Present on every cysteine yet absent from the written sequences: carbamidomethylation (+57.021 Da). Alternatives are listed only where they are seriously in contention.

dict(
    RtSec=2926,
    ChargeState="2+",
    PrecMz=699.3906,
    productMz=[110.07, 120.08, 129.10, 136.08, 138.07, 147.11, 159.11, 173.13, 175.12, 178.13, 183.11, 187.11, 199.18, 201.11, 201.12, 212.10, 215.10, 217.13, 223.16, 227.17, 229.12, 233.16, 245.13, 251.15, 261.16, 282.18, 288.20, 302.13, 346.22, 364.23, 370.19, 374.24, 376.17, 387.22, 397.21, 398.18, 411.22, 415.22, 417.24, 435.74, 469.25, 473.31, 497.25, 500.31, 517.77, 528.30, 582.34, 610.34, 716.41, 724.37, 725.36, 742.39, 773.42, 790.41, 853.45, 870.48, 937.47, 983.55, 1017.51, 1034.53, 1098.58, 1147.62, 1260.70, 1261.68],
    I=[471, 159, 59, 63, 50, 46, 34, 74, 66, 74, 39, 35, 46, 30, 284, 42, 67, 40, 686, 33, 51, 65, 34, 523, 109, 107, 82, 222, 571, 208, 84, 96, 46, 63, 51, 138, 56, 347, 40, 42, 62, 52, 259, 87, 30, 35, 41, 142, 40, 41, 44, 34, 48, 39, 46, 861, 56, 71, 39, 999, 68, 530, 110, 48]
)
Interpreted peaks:
ion	m/z
y(1) +R	175.12
y(2) +L	288.20
y(3) +E	417.24
y(6) +MLE	790.41
y(7) +F	937.47
y(8) +P	1034.53
y(8)++	517.77
y(9) +I	1147.62
y(10) +I	1260.70
b(2) +HI	251.15
b(3) +I	364.23
y(8)-NH3	1017.51
b(3)-H2O	346.22
a(2)	223.16
int(II-CO)	199.18
int(PF-CO)	217.13
int(II)	227.17
int(PF)	245.13
int(PFM)	376.17
H immonium	110.07
F immonium	120.08
Peptide candidates:
1. HIIPFMLEELR (highly likely)
Calculated mass: 1396.7537 Da | Mass error: +9.3 ppm | Cleavages seen: 8 of 10 | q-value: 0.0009 | Source protein: Uncharacterized protein (HMP0721_1535, E6MHQ0) | Residues: 80-90 | Taxon: Pseudoramibacter alactolyticus | Measured neutral mass: 1396.767 Da | Order taken from the database: M6-E8

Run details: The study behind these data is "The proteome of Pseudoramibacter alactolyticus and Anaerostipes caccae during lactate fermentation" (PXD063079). The study's record names Anaerostipes caccae and Pseudoramibacter alactolyticus. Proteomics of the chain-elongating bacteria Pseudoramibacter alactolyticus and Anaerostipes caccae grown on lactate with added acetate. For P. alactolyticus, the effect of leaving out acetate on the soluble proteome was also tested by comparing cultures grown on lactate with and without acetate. Digestion of the proteins employed trypsin. The instrument in this experiment was Q Exactive; ions were fragmented by HCD.